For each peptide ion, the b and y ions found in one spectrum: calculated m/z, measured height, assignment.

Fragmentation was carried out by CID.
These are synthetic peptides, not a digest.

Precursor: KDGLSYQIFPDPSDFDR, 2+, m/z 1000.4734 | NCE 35
437.2143 , 7 "y3"
501.2667 , 1 "b5"
552.2413 , 2 "y4"
639.2733 , 1 "y5"
664.3301 , 3 "b6"
736.3260 , 100 "y6"
782.3699 , 1 "b14 2+"
792.3887 , 4 "b7"
793.8597 , 2 "y13 2+"
851.3530 , 3 "y7"
878.9125 , 2 "y15 2+"
905.4727 , 19 "b8"
936.4260 , 3 "y16 2+"
948.4058 , 32 "y8"
1052.5411 , 18 "b9"
1095.4741 , 24 "y9"
1149.5939 , 1 "b10"
1208.5582 , 12 "y10"
1264.6208 , 61 "b11"
1336.6168 , 4 "y11"
1499.6802 , 3 "y12"
1563.7325 , 4 "b14"
1586.7122 , 3 "y13"
1756.8177 , 3 "y15"
1825.8279 , 3 "b16"

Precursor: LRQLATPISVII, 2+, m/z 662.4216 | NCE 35
245.1860 , 7 "y2"
431.2864 , 2 "y4"
447.2820 , 1 "b8 2+"
490.7980 , 4 "b9 2+"
511.3351 , 3 "b4"
540.3322 , 48 "b10 2+"
582.3722 , 22 "b5"
596.8743 , 100 "b11 2+"
605.8795 , 1 "y11 2+"
641.4232 , 15 "y6"
683.4199 , 21 "b6"
742.4709 , 9 "y7"
893.5567 , 10 "b8"
980.5887 , 4 "b9"
1079.6571 , 38 "b10"

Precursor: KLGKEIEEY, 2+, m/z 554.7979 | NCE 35
182.0812 , 29 "y1"
242.1863 , 11 "b2"
278.6763 , 1 "b5 2+"
299.2078 , 5 "b3"
311.1237 , 10 "y2"
335.2183 , 6 "b6 2+"
399.7396 , 5 "b7 2+"
427.3027 , 18 "b4"
440.1664 , 4 "y3"
464.2609 , 98 "b8 2+"
490.7504 , 2 "y8 2+"
669.4294 , 42 "b6"
682.2930 , 6 "y5"
798.4720 , 77 "b7"
810.3880 , 4 "y6"
867.4094 , 86 "y7"
927.5146 , 51 "b8"
980.4935 , 100 "y8"

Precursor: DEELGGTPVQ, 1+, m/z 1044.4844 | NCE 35
343.1976 , 46 "y3"
374.1194 , 2 "b3"
444.2453 , 7 "y4"
487.2035 , 1 "b4"
501.2667 , 6 "y5"
558.2882 , 14 "y6"
671.3723 , 21 "y7"
702.2941 , 100 "b7"
799.3469 , 1 "b8"
800.4149 , 12 "y8"
898.4153 , 49 "b9"

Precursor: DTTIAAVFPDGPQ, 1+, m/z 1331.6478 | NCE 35
513.2303 , 68 "y5"
573.2878 , 3 "b6"
660.2988 , 100 "y6"
672.3563 , 9 "b7"
759.3672 , 13 "y7"
819.4247 , 24 "b8"
830.4043 , 12 "y8"
901.4414 , 13 "y9"
1014.5255 , 2 "y10"
1031.5044 , 2 "b10"
1088.5259 , 18 "b11"
1115.5731 , 2 "y11"
1185.5786 , 5 "b12"
1216.6208 , 6 "y12"

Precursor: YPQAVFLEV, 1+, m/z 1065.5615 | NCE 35
389.1819 , 3 "b3"
460.2191 , 8 "b4"
559.2875 , 31 "b5"
606.3497 , 1 "y5"
677.3868 , 1 "y6"
706.3559 , 36 "b6"
805.4454 , 3 "y7"
819.4399 , 64 "b7"
902.4982 , 4 "y8"
948.4825 , 100 "b8"